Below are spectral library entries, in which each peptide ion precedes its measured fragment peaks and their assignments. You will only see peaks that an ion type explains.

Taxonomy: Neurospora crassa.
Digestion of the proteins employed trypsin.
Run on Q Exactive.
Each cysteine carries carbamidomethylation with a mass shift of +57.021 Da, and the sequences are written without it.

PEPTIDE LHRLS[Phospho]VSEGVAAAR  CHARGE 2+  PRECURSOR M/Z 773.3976
102.06 [6] [Imm-E]
110.07 [11] [Imm-H]
112.09 [6] [Imm-R-NH3]
143.12 [6] [int(VA-CO)]
158.09 [6] [y1-NH3]
171.11 [6] [int(VA)]
175.12 [27] [y1]
251.15 [9] [b2]
407.25 [6] [b3]
544.32 [7] [y6]
589.36 [5] [b5-H3PO4]
599.34 [5] [y12-H3PO4++]
724.41 [100] [precursor-H3PO4++]
760.40 [6] [y8]
859.47 [4] [y9]
928.49 [5] [y10-H3PO4]
1041.57 [6] [y11-H3PO4]
Match confidence: near certain, 99%